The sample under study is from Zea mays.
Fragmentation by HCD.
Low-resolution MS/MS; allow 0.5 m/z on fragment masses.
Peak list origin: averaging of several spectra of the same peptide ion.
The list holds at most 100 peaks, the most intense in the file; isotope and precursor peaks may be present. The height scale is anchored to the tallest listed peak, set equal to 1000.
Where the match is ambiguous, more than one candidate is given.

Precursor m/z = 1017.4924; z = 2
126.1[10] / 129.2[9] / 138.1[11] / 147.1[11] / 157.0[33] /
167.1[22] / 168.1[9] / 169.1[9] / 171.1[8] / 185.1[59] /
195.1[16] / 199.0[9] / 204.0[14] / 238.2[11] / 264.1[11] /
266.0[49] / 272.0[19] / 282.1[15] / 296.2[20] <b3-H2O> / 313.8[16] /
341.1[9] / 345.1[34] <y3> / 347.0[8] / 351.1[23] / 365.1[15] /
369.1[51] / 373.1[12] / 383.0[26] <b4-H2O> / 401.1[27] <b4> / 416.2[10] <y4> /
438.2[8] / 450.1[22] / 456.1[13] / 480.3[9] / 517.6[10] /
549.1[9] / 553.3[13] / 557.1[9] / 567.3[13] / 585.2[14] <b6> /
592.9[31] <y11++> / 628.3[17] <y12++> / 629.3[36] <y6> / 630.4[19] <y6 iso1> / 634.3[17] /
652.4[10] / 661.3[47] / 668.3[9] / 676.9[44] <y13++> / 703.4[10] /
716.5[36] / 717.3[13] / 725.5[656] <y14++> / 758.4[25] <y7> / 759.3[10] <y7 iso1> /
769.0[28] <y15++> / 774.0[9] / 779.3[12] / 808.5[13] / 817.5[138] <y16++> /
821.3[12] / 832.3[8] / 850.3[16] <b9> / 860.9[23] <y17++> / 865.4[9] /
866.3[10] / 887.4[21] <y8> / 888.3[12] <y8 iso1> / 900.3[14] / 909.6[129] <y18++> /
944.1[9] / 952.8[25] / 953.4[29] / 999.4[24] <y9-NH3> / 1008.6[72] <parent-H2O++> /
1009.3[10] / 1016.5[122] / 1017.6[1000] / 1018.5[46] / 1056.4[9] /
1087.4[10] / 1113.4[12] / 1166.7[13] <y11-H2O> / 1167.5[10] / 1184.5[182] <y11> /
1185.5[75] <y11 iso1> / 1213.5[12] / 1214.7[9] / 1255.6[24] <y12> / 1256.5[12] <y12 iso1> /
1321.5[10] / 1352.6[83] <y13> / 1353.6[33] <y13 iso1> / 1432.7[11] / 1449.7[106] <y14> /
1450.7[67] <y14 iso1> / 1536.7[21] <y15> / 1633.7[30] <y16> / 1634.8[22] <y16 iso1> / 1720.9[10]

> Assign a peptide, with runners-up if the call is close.
[Acetyl]-SSPSPSPPAPAEEEGRAPTK (99%)